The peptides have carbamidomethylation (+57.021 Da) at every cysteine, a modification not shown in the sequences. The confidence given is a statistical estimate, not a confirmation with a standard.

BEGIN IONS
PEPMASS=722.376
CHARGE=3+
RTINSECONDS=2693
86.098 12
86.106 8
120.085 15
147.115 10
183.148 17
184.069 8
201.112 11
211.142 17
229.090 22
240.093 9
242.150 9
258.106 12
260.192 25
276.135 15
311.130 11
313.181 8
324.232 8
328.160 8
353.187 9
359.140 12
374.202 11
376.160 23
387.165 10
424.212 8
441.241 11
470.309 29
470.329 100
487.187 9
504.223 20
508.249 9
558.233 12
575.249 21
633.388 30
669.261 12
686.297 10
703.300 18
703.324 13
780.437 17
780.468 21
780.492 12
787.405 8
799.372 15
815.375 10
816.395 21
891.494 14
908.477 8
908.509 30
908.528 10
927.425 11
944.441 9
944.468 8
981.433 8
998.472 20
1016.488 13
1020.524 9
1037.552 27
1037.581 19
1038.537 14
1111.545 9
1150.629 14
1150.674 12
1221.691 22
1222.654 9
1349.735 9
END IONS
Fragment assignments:
147.115 → y1
260.192 → y2
470.329 → y4
633.388 → y5
780.468 → y6
908.528 → y7
1037.581 → y8
1150.629 → y9
1221.691 → y10
1349.735 → y11
229.090 → b2
376.160 → b3
504.223 → b4
575.249 → b5
703.324 → b6
816.395 → b7
944.468 → b8
891.494 → y7-NH3
1020.524 → y8-NH3
359.140 → b3-NH3
487.187 → b4-NH3
558.233 → b5-NH3
686.297 → b6-NH3
799.372 → b7-NH3
927.425 → b8-NH3
998.472 → b9-NH3
1111.545 → b10-NH3
183.148 → int(PI-CO)
211.142 → int(PI)
242.150 → int(QI)
258.106 → int(EQ)
276.135 → int(FQ)
328.160 → int(QAQ)
441.241 → int(QAQI)
86.098 → L/I immonium
Candidates:
#1 NNFQAQIQALEQFYPIIK 99%
Calculated mass: 2164.1317 Da | Matched intensity: 63% | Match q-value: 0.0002 | Stretches of unproven order: P15-I16

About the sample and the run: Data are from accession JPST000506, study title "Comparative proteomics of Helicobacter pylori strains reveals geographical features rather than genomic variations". Recorded for this sample: organism: Helicobacter pylori. The proteins underwent trypsin digestion.